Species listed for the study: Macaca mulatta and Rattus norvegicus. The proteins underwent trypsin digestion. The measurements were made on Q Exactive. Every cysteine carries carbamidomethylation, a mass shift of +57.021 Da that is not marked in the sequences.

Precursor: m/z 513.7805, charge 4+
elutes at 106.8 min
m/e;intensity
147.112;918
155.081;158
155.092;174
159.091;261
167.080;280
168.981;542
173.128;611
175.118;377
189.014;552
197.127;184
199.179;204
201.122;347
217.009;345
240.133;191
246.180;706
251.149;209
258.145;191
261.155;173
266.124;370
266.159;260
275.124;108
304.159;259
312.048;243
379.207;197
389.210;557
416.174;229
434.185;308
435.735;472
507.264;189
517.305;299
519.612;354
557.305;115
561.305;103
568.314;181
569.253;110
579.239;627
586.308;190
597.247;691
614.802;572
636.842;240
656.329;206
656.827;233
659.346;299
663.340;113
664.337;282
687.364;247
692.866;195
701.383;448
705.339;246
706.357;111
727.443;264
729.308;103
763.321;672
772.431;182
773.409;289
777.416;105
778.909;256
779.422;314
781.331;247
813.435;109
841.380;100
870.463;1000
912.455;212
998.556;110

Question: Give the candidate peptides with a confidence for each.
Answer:
1. HQLLGDLHQEGPPLKGAGGK, secure, 99%

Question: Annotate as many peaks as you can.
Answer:
ion	m/z
y1	147.112
b11(2+)	614.802
y5	389.210
b2	266.124
y6	517.305
b6	664.337
y8	727.443
b5-H2O(2+)	266.159
b3	379.207
y3	261.155
b12(2+)	663.340
b7	777.416
y12-NH3(2+)	561.305

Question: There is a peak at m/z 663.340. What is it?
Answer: m/z 663.340 is identified as b12(2+), representing the first 12 residues (HQLLGDLHQEGP), charge 2+.

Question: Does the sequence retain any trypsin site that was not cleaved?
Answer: 1: after K15.